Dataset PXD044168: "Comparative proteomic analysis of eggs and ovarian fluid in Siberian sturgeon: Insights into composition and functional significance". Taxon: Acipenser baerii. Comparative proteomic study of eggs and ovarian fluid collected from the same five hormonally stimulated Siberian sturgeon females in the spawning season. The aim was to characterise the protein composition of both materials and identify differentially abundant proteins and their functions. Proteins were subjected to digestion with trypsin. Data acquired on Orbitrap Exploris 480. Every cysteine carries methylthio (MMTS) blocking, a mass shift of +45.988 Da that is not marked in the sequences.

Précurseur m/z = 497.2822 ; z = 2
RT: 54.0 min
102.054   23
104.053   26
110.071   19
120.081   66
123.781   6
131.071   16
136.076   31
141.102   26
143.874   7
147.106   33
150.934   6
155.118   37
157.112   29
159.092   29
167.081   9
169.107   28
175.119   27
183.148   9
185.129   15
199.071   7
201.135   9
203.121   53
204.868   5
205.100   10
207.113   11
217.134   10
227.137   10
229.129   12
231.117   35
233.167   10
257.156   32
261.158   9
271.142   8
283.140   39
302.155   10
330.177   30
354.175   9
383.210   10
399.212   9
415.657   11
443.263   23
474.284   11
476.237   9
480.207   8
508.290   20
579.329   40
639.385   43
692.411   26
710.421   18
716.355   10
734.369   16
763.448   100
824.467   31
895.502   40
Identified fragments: y1 at 175.119, y4 at 508.290, y5 at 579.329, y6 at 692.411, y7 at 763.448, b2 at 231.117, b3 at 302.155, a2 at 203.121, immonium M at 104.053, immonium F at 120.081
Top candidate: VMALAVSFR
Confidence in the match: 99%
Modifications: none; Formula: C45H76N12O11S; Intensity explained: 34%; Backbone bonds with an ion: 5 of 8; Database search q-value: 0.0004